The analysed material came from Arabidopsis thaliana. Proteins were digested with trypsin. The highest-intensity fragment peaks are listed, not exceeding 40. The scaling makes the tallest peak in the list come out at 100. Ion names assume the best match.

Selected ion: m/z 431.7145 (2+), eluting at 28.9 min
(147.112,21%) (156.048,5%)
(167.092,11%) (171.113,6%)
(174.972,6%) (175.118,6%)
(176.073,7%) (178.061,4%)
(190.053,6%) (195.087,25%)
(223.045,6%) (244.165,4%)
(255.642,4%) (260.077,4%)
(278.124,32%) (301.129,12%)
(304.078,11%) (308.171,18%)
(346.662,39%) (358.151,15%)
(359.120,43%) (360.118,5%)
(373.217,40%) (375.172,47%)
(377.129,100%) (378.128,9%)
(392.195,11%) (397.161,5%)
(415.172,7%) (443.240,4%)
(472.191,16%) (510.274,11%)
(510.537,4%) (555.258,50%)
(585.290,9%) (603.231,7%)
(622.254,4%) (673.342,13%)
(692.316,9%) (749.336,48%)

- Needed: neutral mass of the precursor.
  861.414 Da = 2 × (m/z − 1.00728).

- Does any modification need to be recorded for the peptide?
  No, none.

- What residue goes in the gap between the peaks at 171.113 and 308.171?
  The residue matching the gap of 137.058 is histidine (H), residue mass 137.059.

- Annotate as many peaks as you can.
  y1 +K 147.112, y3 +NM 392.195, y4 +Y 555.258, y5 +H 692.316, y5^2+ 346.662, y6 +G 749.336, y6^2+ 375.172, b2 +IG 171.113, b3 +H 308.171, internal-GHY 358.151, internal-HYN 415.172, internal-GHYN 472.191

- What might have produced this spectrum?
  IGHYNMK, very strong, 98%

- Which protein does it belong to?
  SNF1-related protein kinase catalytic subunit alpha KIN10 (KIN10, Q38997), residues 422 to 428; it is shared, with other genes numbering 5.

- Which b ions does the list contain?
  b2 and b3.